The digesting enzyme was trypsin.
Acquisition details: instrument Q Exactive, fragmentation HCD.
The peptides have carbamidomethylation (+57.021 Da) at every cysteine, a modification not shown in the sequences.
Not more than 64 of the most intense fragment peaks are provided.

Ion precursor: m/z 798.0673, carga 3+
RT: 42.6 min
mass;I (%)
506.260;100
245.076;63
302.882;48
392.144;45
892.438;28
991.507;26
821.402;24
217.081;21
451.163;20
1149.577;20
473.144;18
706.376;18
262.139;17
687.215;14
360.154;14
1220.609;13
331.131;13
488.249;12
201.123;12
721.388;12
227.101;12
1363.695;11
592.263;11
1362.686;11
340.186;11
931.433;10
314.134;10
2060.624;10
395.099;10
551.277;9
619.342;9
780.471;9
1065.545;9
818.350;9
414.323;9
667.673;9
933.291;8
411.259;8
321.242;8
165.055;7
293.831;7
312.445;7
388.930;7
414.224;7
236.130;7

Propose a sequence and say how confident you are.
N[+0.9840]EFLSPELVAAASAVADSLPFDK
Probability: 0.95

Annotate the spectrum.
internal-LS 201.123; a2 217.081; internal-PE 227.101; b2 245.076; y2 262.139; internal-SPE 314.134; internal-PEL 340.186; internal-PFD 360.154; b3 392.144; y4-H2O 488.249; y4 506.260; b5 592.263; y5 619.342; y6 706.376; b7 818.350; y7 821.402; y8 892.438; b8 931.433; y9 991.507; y11 1149.577; y12 1220.609; y14 1362.686; y14 iso1 1363.695

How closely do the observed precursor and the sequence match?
Compared with the calculated m/z (798.0688), the error amounts to -1.9 ppm.

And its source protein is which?
Small ribosomal subunit protein mS31 (Mrps31, Q61733), residues 137 to 159.